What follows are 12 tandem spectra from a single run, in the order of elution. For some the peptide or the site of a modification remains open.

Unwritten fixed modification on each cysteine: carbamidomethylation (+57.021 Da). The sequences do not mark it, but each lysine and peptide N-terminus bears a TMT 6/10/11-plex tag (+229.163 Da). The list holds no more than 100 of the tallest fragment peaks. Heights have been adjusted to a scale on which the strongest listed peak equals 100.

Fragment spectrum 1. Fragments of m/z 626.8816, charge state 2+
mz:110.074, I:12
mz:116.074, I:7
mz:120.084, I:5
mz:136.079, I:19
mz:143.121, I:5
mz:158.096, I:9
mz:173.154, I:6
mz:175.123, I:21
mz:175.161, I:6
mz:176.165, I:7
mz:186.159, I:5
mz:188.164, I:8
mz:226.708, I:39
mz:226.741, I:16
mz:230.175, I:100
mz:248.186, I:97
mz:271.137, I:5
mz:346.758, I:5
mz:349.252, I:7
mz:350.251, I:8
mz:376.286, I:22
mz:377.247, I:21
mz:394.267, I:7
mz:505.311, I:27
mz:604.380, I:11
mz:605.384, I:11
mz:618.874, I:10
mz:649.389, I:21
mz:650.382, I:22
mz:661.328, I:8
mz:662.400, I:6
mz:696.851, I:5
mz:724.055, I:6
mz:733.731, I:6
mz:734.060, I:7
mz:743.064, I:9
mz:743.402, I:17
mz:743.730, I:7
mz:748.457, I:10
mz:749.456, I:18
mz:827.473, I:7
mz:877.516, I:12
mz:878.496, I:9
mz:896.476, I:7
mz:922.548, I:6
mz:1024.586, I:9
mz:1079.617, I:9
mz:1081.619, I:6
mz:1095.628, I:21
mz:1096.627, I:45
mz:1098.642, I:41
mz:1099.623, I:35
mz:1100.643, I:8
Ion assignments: {"y1+": 376.286, "y4+": 649.389, "y5+": 748.457, "b1+": 377.247, "b2+": 505.311, "b3+": 604.380, "a1+": 349.252, "F immonium": 120.084, "cleaved tag": 230.175}
Ranked matches: {"FQVGSEK": "85%"}
Calculated mass: 1251.7229 Da
Matched intensity: 26%
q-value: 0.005

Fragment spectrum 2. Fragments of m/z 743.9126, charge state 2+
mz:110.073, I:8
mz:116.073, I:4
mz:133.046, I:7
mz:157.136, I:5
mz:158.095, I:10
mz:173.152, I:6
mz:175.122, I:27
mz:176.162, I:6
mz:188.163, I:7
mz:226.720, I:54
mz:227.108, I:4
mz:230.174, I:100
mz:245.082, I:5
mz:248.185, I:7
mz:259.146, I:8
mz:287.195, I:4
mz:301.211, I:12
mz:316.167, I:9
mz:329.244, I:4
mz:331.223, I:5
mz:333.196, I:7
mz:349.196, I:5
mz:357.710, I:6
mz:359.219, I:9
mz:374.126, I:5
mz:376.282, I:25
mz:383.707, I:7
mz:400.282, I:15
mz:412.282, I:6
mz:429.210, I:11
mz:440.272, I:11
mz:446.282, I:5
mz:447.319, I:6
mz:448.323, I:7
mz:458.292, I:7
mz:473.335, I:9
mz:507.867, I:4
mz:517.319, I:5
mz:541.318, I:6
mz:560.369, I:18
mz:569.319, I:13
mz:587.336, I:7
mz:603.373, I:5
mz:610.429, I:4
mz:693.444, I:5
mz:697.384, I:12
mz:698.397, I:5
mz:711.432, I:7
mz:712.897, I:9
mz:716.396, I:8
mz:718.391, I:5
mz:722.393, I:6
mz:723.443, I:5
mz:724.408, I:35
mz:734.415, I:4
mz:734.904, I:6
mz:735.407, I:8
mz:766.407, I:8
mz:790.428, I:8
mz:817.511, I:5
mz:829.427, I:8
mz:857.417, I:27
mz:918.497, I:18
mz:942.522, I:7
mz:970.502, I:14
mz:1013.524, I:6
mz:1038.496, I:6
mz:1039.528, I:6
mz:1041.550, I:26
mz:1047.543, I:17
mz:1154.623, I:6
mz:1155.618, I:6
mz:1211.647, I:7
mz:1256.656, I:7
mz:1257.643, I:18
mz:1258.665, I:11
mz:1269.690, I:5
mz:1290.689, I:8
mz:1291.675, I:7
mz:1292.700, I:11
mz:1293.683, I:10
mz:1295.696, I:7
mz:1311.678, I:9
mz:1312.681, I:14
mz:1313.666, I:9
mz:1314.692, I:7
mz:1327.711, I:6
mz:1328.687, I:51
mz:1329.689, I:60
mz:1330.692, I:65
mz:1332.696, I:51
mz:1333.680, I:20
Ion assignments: no assignments
Ranked matches: unassigned

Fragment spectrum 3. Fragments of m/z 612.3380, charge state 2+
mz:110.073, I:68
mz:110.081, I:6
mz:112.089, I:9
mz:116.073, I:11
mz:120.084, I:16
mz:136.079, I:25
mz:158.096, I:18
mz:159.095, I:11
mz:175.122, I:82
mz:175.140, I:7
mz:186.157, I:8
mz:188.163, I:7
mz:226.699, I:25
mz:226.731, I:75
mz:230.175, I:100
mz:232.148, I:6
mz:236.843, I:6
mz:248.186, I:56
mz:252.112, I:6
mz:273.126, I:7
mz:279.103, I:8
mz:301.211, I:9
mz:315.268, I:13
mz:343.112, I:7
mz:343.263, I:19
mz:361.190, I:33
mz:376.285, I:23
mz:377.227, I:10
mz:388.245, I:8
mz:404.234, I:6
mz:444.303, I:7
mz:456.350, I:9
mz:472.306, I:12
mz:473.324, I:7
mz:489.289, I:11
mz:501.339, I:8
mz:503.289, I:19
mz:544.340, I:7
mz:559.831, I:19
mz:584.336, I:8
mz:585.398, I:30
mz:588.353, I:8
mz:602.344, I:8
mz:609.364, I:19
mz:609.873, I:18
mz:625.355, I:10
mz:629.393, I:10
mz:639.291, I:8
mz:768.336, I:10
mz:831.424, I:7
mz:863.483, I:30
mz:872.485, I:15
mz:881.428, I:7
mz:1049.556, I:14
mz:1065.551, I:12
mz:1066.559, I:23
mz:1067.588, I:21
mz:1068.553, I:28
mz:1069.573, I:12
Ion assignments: {"y1+": 175.122, "y3+": 361.190, "y5+": 639.291, "y6+": 768.336, "y7+": 881.428, "b1+": 343.263, "b2+": 456.350, "b3+": 585.398, "b5+": 863.483, "b7+": 1049.556, "y1-NH3+": 158.096, "y2-NH3+": 273.126, "a1+": 315.268, "R-NH3 immonium": 112.089, "Y immonium": 136.079, "cleaved tag": 230.175}
Ranked matches: {"LLEYDADR": "85%"}
Calculated mass: 1222.6397 Da
Matched intensity: 38%
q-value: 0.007

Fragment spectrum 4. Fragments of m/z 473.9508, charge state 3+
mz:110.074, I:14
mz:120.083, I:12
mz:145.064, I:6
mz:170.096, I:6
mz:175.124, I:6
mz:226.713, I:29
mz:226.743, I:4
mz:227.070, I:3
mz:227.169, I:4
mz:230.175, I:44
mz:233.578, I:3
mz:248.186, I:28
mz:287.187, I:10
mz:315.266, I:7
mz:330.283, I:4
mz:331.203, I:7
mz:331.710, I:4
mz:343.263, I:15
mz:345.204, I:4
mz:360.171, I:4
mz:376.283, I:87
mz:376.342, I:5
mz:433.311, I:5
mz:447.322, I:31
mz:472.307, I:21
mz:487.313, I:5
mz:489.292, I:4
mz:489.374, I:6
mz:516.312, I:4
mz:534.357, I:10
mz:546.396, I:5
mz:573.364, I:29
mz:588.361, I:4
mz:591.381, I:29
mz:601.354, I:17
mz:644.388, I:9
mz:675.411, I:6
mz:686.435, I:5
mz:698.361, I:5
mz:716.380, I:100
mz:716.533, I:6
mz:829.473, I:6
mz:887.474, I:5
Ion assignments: {"y1+": 376.283, "y2+": 447.322, "y3+": 534.357, "y4+": 591.381, "b1+": 343.263, "b2+": 472.307, "b3+": 601.354, "b4+": 716.380, "b5+": 829.473, "y4-H2O++": 287.187, "b4-H2O+": 698.361, "a1+": 315.266, "a3+": 573.364, "int. GS": 145.064, "cleaved tag": 230.175}
Ranked matches: {"LEEDLGSAK": "98%"}
Calculated mass: 1418.8023 Da
Matched intensity: 67%
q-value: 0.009

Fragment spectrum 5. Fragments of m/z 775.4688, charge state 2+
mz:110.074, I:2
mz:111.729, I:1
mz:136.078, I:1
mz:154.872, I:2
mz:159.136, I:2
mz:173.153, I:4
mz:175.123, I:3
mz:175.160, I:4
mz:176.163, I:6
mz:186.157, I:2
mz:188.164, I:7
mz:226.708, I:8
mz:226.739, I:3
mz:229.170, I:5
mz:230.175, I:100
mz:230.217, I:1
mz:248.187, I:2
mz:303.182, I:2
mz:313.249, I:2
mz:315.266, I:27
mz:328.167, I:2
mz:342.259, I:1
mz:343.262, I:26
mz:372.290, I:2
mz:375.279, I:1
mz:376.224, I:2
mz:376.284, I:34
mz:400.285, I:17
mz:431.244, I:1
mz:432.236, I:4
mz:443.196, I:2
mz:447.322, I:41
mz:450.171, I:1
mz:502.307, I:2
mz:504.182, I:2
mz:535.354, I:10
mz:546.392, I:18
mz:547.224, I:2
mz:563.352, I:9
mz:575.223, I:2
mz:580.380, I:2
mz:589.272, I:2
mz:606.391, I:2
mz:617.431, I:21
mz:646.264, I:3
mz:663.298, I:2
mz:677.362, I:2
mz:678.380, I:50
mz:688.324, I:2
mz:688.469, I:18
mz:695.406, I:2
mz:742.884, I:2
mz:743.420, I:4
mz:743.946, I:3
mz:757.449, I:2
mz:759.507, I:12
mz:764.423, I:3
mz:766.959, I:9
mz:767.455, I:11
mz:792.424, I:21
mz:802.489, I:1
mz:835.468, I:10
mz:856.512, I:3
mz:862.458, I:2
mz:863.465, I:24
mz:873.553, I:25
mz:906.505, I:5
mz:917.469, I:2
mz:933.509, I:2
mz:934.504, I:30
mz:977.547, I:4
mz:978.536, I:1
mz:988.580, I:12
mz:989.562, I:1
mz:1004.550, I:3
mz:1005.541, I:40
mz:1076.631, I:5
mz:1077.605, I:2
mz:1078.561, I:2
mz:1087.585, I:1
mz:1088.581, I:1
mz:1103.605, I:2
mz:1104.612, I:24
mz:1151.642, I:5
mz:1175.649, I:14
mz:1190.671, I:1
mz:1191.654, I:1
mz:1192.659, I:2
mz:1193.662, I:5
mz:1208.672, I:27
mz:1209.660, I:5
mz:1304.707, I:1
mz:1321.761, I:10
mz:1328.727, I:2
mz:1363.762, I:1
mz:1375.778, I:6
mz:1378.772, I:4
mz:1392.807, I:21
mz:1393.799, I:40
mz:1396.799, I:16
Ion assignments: no assignments
Ranked matches: not identified

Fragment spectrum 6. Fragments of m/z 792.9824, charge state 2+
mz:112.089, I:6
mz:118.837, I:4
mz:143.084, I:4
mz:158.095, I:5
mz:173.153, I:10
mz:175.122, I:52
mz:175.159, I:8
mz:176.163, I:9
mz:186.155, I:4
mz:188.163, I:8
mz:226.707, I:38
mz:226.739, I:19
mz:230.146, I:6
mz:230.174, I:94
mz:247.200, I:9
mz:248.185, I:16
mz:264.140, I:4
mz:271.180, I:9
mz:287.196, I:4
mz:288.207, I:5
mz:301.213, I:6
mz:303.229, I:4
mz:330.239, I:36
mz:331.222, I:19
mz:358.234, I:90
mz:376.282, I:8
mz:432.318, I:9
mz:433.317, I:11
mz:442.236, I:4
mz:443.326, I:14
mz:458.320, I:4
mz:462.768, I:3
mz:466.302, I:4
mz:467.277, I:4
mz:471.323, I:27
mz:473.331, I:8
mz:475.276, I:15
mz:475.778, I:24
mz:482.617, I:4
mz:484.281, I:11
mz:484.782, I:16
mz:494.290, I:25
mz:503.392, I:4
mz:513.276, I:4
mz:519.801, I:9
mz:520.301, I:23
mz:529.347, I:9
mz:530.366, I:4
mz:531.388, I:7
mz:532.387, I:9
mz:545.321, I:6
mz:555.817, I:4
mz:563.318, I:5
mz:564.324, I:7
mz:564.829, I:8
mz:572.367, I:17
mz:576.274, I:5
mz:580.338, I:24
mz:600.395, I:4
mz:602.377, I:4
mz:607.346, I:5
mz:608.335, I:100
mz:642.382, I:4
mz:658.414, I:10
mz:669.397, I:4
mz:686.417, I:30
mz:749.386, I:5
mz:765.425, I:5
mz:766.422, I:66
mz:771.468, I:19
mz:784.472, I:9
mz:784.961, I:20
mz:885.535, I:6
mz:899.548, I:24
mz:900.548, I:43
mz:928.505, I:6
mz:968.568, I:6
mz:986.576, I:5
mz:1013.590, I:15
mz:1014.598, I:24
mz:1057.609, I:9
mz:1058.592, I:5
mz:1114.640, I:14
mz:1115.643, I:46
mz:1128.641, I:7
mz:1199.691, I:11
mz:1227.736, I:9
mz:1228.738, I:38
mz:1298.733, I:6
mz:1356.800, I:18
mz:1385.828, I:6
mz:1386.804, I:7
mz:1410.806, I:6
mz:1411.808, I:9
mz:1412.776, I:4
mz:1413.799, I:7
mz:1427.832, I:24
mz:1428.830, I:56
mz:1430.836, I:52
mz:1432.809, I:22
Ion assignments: {"y1+": 175.122, "y2+": 288.207, "y4+": 458.320, "y5+": 529.347, "y6+": 600.395, "y9+": 899.548, "y10+": 1013.590, "y11+": 1114.640, "y12+": 1227.736, "b1+": 358.234, "b2+": 471.323, "b3+": 572.367, "b4+": 686.417, "b12+": 1410.806, "y1-NH3+": 158.095, "y2-NH3+": 271.180, "b4-NH3+": 669.397, "a1+": 330.239, "a2+": 443.326, "a4+": 658.414, "parent-NH3++": 784.472, "int. PTTAA": 442.236, "int. PTTAAA": 513.276, "R-NH3 immonium": 112.089, "cleaved tag": 230.174, "b12+ 13C": 1411.808}
Ranked matches: {"QITNPTTAAAVIR": "95%"}
Calculated mass: 1583.9198 Da
Matched intensity: 32%
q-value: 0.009

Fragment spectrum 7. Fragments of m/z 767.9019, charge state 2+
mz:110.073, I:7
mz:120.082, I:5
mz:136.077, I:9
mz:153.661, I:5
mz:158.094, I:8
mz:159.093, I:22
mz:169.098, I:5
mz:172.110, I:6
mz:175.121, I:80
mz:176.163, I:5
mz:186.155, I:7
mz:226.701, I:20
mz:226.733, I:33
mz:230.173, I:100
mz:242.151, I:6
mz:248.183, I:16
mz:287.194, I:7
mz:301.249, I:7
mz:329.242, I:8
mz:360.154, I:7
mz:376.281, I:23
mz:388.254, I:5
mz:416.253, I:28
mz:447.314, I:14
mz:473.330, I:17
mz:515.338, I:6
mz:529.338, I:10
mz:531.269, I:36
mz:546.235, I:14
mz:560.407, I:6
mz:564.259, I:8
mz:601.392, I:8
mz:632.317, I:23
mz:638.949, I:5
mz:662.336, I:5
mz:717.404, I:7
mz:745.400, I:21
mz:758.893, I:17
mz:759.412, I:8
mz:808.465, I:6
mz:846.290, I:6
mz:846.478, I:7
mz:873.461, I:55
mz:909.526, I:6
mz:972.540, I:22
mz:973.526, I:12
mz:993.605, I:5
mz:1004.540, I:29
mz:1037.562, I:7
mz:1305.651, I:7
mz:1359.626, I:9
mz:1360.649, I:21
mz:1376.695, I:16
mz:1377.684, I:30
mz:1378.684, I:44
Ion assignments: {"y1+": 175.121, "y5+": 662.336, "y8+": 1004.540, "b1+": 287.194, "b3+": 531.269, "b4+": 632.317, "b5+": 745.400, "b6+": 873.461, "b7+": 972.540, "b10+": 1360.649, "y1-NH3+": 158.094, "y3-NH3+": 360.154, "y4-NH3+": 546.235, "a2+": 388.254, "a5+": 717.404, "parent-H2O++": 758.893, "int. LQ": 242.151, "W immonium": 159.093, "cleaved tag": 230.173}
Ranked matches: {"GEDTLQVWSDR": "95%"}
Calculated mass: 1533.7626 Da
Matched intensity: 54%
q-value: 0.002

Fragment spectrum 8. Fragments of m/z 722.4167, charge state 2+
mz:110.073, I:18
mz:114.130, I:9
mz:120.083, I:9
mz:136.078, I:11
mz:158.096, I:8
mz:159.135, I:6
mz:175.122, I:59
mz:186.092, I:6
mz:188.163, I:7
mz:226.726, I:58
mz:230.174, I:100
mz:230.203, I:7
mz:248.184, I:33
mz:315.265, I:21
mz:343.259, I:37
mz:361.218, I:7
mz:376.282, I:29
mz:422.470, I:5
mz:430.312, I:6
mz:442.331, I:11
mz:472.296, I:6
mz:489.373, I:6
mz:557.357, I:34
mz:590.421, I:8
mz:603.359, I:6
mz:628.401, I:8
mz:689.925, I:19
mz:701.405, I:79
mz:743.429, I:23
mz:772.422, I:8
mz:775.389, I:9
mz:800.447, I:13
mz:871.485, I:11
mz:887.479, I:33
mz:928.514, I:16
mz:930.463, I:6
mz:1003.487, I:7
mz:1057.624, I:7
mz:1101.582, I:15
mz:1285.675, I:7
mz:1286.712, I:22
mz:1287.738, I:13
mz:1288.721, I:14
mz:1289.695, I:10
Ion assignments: {"y1+": 175.122, "y7+": 701.405, "y10+": 1101.582, "b1+": 343.259, "b2+": 472.296, "b3+": 628.401, "b4+": 743.429, "b5+": 800.447, "b6+": 871.485, "y1-NH3+": 158.096, "a1+": 315.265, "cleaved tag": 230.174}
Ranked matches: {"LERDGAVEVAR": "90%"}
Calculated mass: 1442.8044 Da
Matched intensity: 46%
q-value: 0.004

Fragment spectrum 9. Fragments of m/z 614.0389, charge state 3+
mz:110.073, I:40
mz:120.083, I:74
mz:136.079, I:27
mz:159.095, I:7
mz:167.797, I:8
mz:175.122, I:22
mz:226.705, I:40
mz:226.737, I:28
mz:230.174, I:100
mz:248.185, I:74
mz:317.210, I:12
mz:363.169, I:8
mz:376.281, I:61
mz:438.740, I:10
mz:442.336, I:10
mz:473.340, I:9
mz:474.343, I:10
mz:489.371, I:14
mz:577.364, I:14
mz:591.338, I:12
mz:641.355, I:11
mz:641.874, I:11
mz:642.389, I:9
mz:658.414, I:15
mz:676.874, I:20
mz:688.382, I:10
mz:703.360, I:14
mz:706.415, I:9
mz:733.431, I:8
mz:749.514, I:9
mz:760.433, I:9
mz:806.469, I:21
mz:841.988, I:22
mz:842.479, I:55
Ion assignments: no assignments
Ranked matches: unassigned

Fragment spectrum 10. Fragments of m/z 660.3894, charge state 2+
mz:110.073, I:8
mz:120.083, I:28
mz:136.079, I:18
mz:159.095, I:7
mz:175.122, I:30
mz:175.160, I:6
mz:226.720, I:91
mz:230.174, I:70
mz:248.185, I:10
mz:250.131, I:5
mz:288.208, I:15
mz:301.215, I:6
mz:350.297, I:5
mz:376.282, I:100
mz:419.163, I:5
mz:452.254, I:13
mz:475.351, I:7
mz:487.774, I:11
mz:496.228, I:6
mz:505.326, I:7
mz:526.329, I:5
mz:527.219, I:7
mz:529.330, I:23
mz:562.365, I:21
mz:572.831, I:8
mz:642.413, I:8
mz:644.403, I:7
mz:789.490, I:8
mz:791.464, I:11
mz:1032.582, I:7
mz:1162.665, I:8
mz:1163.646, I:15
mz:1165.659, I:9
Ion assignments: {"y1+": 175.122, "y2+": 288.208, "y6+": 791.464, "b1+": 301.215, "b3+": 529.330, "b4+": 642.413, "b5+": 789.490, "b7+": 1032.582, "F immonium": 120.083, "cleaved tag": 230.174}
Ranked matches: {"ALDLFNEIR": "95%"}
Calculated mass: 1318.7448 Da
Matched intensity: 35%
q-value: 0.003

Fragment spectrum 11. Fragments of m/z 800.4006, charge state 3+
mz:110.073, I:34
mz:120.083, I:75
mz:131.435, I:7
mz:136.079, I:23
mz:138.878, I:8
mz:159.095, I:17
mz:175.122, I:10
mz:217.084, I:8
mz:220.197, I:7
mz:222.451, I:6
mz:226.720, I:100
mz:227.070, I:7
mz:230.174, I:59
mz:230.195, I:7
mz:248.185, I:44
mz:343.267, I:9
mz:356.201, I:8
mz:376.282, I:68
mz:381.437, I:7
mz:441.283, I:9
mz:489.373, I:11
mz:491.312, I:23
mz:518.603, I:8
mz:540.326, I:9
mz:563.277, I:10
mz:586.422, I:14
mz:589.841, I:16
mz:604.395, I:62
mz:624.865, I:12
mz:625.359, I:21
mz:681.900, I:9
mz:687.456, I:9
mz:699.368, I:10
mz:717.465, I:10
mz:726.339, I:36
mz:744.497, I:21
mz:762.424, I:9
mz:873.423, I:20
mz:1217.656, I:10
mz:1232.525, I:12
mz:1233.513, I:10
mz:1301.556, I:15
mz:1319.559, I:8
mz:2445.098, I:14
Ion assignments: {"y1+": 376.282, "y2+": 491.312, "y3+": 604.395, "y4+": 717.465, "y10++": 699.368, "b3+": 563.277, "b4+": 726.339, "b5+": 873.423, "b8+": 1232.525, "b9+": 1319.559, "b9-H2O+": 1301.556, "F immonium": 120.083, "Y immonium": 136.079, "cleaved tag": 230.174, "b8+ 13C": 1233.513}
Ranked matches: {"DMSYFEDDSFDTIIDK": "99%"}
Calculated mass: 2398.1292 Da
Matched intensity: 50%
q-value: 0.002

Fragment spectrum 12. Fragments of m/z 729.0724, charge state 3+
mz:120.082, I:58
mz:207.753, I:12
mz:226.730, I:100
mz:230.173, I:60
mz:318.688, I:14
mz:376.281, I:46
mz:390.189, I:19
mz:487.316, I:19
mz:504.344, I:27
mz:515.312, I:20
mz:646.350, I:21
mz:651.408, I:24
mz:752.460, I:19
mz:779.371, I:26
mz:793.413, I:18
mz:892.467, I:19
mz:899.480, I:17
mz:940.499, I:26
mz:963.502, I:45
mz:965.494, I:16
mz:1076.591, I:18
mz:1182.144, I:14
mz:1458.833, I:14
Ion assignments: {"y1+": 376.281, "y2+": 504.344, "y3+": 651.408, "y4+": 752.460, "b4+": 779.371, "b5+": 892.467, "b6+": 963.502, "b7+": 1076.591, "y2-NH3+": 487.316, "F immonium": 120.082, "cleaved tag": 230.173}
Ranked matches: {"LM[Oxidation]ECLAILEDTFQK": "99%"}
Calculated mass: 2184.1576 Da
Matched intensity: 55%
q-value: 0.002
Species: Arabidopsis thaliana

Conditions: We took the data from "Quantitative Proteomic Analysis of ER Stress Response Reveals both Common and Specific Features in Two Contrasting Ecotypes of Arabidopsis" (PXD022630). Source species: Arabidopsis thaliana. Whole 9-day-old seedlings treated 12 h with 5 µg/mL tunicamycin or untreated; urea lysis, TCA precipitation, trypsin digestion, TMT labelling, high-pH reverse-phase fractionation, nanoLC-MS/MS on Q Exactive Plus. Conditions of this sample: material: whole seedlings. Digested with trypsin. Fragmentation by HCD.